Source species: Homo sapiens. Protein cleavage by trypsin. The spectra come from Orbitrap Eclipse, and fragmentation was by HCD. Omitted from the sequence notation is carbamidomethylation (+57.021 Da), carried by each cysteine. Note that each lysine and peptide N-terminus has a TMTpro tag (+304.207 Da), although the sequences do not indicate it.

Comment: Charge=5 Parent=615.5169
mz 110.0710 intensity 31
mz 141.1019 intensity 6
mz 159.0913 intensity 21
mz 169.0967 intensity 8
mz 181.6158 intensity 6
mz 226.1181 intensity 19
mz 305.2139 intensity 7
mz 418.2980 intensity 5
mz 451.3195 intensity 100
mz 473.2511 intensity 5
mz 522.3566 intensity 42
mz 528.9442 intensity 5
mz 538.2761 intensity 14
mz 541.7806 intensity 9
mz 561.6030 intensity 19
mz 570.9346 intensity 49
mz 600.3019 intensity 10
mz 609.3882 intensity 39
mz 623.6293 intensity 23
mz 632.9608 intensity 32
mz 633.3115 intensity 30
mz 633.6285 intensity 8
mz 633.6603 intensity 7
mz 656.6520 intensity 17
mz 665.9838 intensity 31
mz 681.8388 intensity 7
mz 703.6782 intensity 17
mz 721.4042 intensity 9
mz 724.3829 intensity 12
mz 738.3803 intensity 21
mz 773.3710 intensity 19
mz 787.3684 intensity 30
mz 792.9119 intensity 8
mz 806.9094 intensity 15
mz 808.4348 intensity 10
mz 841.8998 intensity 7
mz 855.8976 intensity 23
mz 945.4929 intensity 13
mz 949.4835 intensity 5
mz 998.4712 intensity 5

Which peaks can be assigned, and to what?
| m/z | ion |
|---|---|
| 451.32 | y1 |
| 522.36 | y2 |
| 609.39 | y3 |
| 418.30 | b1 |
| 721.40 | b4 |
| 808.43 | b5 |
| 945.49 | b6 |
| 473.25 | b6++ |
| 541.78 | b7++ |
| 787.37 | b12++ |
| 855.90 | b13++ |
| 570.93 | b13+++ |
| 632.96 | b14+++ |
| 998.47 | b15++ |
| 665.98 | b15+++ |
| 703.68 | b16+++ |
| 633.31 | b10-H3PO4++ |
| 681.84 | b11-H3PO4++ |
| 738.38 | b12-H3PO4++ |
| 806.91 | b13-H3PO4++ |
| 949.48 | b15-H3PO4++ |
| 141.10 | int(PA-CO) |
| 169.10 | int(PA) |
| 226.12 | int(PAG) |
| 110.07 | immonium H |
| 159.09 | immonium W |
| 305.21 | intact tag |

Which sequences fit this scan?
#1 LSSESHHGGS(ph)PIHWVLPAGMSAK [very high]